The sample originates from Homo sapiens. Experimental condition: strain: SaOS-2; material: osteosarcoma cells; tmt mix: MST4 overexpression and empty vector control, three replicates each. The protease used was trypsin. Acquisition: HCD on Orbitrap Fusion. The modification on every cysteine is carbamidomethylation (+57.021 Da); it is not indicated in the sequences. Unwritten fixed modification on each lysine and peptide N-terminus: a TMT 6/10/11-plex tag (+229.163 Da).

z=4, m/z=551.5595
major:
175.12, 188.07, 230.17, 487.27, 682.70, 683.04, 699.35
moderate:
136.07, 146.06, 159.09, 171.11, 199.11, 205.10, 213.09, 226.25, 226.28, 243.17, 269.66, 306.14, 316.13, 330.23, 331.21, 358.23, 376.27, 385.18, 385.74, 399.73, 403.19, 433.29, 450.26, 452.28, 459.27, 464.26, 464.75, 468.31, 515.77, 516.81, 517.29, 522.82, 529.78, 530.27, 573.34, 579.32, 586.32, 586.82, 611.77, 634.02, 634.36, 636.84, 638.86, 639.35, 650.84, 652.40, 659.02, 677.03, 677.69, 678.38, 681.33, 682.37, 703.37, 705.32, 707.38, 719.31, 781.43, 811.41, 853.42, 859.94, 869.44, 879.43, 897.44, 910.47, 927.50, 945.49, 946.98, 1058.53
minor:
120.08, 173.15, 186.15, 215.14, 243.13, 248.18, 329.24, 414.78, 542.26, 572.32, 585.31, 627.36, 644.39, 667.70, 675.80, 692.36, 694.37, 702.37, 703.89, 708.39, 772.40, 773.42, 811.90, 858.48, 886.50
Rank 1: VRPSEEMLELEKER
Confidence: confident
Alternatives: -
Chemical formula: C89[13C]8H165N23[15N]2O30S | Precursor error: +0.2 ppm | Cleavages seen: 12 of 13 | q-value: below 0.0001 | From protein: PALM2-AKAP2 fusion protein (PALM2AKAP2, Q9Y2D5) | Residues: 440-453 | Species: Homo sapiens | Precursor neutral mass: 2202.209 Da
Ion assignments:
y1: 175.12
cleaved tag: 230.17
b2++: 243.17
b1: 329.24
y3++: 331.21
b5++: 399.73
y5++: 452.28
b6++: 464.26
b2-NH3: 468.31
b7++: 529.78
y7++: 573.34
b8++: 586.32
b12+++: 634.02
y8++: 638.86
y3-NH3: 644.39
b9++: 650.84
b4-NH3: 652.40
b13+++: 677.03
y9-H2O++: 694.37
y9++: 703.37
b10++: 707.38
y4-NH3: 773.42
b5-NH3: 781.43
y11++: 811.41
y12++: 859.94
y5-NH3: 886.50
b6-NH3: 910.47
b6: 927.50
b7: 1058.53